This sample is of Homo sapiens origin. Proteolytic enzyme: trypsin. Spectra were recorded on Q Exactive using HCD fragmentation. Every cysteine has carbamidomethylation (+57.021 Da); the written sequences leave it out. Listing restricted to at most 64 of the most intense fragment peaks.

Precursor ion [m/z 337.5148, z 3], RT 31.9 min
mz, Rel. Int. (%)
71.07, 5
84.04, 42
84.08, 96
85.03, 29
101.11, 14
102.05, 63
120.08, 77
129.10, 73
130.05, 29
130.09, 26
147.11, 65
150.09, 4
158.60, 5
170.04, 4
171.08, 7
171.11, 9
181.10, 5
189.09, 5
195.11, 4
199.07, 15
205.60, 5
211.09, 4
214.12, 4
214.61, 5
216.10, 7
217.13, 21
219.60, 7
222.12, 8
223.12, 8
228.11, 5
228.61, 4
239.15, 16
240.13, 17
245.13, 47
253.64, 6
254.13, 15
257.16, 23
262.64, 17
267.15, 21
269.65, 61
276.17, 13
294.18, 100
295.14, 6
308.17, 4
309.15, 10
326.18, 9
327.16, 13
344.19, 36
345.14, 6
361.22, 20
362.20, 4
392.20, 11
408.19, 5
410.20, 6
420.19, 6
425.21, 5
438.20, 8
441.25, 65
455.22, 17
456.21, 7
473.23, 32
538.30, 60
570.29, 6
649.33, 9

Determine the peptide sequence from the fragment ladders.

Taking the precursor at m/z 337.5148 with its charge of 3+, we get a neutral mass of 1009.523 Da.

With water plus a proton (19.018) as the starting point, the y ladder from the C-terminus reads:
y1 147.11: +128.09 = K
y2 294.18: +147.07 = F
y3 441.25: +147.07 = F
y4 538.30: +97.05 = P
Subtract the last y ion from the whole peptide (MH+): 472.23 = a stretch of undetermined residues

b series (read from the N-terminus; start 1.007, a proton):
b2 257.16: +256.15 = a gap that fits K + Q (order open)
b3 344.19: +87.03 = S
b4 473.23: +129.04 = E
b5 570.29: +97.06 = P
MH+ minus water minus the last b ion: 422.23 = a stretch of undetermined residues

Partial sequence: [256.15 Da]SEPFFK.

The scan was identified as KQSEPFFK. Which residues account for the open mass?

KQ weighs 256.154, for the gap of 256.15.
Total: 1009.523 Da calculated, 1009.523 Da from the precursor.

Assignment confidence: 99%
Marked peaks: 147.11 y1; 294.18 y2; 441.25 y3; 538.30 y4; 269.65 y4(2+); 257.16 b2; 344.19 b3; 473.23 b4; 570.29 b5; 129.10 y1-H2O; 130.09 y1-NH3; 276.17 y2-H2O; 649.33 y5-H2O; 239.15 b2-H2O; 240.13 b2-NH3; 120.08 b2-H2O(2+); 326.18 b3-H2O; 327.16 b3-NH3; 455.22 b4-H2O; 456.21 b4-NH3; 228.11 b4-H2O(2+); 228.61 b4-NH3(2+); 101.11 a1; 216.10 int. QS; 217.13 int. PF-CO; 245.13 int. PF; 267.15 int. FF-CO; 295.14 int. FF; 345.14 int. QSE; 392.20 int. PFF; 84.04 imm(E-H2O); 84.08 imm(K-NH3); 102.05 imm(E)